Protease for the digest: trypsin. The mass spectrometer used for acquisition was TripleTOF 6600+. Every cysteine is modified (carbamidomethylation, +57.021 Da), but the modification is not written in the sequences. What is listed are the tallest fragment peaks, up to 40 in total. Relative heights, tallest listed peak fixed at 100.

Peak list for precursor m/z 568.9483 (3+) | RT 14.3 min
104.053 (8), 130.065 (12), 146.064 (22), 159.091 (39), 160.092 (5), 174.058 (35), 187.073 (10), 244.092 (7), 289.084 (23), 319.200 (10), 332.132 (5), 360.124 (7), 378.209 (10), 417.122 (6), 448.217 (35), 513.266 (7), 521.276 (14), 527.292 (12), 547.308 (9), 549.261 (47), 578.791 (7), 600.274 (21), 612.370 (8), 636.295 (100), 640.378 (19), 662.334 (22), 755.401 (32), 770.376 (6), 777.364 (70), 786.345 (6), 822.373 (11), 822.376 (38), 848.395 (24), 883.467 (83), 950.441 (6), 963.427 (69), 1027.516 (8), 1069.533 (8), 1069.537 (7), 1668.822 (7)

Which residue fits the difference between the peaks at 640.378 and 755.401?
The residue matching the gap of 115.023 is aspartate (D), residue mass 115.027.

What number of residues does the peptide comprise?
Residue count: 14.

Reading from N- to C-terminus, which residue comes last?
E = glutamate.

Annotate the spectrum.
448.22,y4
549.26,y5
636.30,y6
822.37,y7
950.44,y8
527.29,b4
640.38,b5
755.40,b6
378.21,b6++
883.47,b7
1069.54,b8
578.79,b9++
770.38,b13-H2O++
244.09,DQ internal
159.09,imm W

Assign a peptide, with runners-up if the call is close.
1) LREQIDQWSTGSRE (prob. 0.99)

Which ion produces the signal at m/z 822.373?
m/z 822.373 is assigned as y7, that is, the last 7 residues (WSTGSRE), charge 1+.

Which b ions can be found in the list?
b4, b5, b6, b7, b8 and b9.

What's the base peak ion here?
m/z 636.295 is assigned as y6, that is, the last 6 residues (STGSRE), charge 1+.